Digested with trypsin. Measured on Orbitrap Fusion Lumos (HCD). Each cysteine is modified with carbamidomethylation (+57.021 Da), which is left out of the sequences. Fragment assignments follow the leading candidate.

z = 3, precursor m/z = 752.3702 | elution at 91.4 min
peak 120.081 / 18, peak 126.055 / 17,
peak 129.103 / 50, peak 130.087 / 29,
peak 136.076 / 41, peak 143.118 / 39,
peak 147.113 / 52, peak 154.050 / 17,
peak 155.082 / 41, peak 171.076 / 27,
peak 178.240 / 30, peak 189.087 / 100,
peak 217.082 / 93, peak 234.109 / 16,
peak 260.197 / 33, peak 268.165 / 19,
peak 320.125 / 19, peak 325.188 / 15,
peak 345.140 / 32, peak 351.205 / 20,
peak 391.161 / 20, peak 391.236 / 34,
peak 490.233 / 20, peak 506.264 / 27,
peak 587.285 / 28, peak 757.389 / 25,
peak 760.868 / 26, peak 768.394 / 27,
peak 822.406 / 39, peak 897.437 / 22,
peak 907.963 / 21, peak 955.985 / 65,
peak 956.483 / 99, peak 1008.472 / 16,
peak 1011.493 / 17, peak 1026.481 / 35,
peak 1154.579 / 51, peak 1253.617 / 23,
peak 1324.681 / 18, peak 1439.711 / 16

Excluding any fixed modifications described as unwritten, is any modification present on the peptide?
Nope.

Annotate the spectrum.
y1 +K: 147.113
y2 +I: 260.197
y3 +M: 391.236
y4 +D: 506.264
y6 +YV: 768.394
y7 +E: 897.437
y8 +E: 1026.481
y9 +K: 1154.579
y11 +AV: 1324.681
y12 +D: 1439.711
y14^2 +GF: 822.406
y17^2 +PGI: 955.985
b2 +SE: 217.082
b3 +Q: 345.140
y1-H2O: 129.103
y1-NH3: 130.087
y8-H2O: 1008.472
y18-NH3^2: 1011.493
a2: 189.087
int PG: 155.082
int PGI: 268.165
int GFD: 320.125
int PGIG: 325.188
int GFDA: 391.161
int PGIGFD: 587.285
imm(F): 120.081
imm(Y): 136.076
y17^2 M+1: 956.483

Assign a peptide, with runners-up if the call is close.
SEQPGIGFDAVKEEYVDMIK
Estimated confidence: 0.99
Other contenders: none found

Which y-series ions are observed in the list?
y1, y2, y3, y4, y6, y7, y8, y9, y11, y12, y14 and y17.

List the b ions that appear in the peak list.
b2 and b3.

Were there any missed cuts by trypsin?
1 missed, following K12.

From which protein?
Chaperonin GroEL 1 (groEL1, Q2RL13), residues 469 to 488; number of other genes with the same peptide: 1.